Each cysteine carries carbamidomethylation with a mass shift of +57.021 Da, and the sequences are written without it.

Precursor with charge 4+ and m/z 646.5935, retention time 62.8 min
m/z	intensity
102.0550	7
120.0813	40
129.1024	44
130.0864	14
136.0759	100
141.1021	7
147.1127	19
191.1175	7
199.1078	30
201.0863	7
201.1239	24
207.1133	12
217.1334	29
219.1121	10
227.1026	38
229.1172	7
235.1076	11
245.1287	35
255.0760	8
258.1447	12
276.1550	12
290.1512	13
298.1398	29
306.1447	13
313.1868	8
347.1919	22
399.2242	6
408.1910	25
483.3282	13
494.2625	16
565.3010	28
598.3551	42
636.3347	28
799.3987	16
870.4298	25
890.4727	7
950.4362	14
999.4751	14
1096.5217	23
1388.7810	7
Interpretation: KALGLDPSKPFYVAPEAYAAFAEK - 99%
Monoisotopic mass: 2582.3421 Da
Cleavages seen: 12 of 23
Protein match: Transketolase (tkt, A0A0B7GWP7)
Residues: 275-298
Observed mass: 2582.345 Da
Peak identities:
136.0759 → immonium Y
129.1024 → y1-H2O
598.3551 → b6
120.0813 → immonium F
227.1026 → int. PE
245.1287 → int. PF
199.1078 → int. PE-CO
217.1334 → int. PF-CO
298.1398 → int. APE
636.3347 → y6
565.3010 → y5
408.1910 → int. PFY
870.4298 → y8
201.1239 → int. LD-CO
1096.5217 → y10
347.1919 → y3
147.1127 → y1
494.2625 → y4
799.3987 → y7
130.0864 → y1-NH3
999.4751 → y9
290.1512 → int. AAF
483.3282 → b5
306.1447 → int. AYA
207.1133 → int. AY-CO
258.1447 → y2-H2O
276.1550 → y2
235.1076 → int. AY
219.1121 → int. AF
313.1868 → int. PSK
201.0863 → int. EA
191.1175 → int. AF-CO
229.1172 → int. LD
102.0550 → immonium E
399.2242 → int. LGLD

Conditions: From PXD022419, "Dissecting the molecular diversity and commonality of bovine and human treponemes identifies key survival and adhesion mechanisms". Conditions of this sample: material: cell pellet. Protease: trypsin. MS/MS acquired on Q Exactive.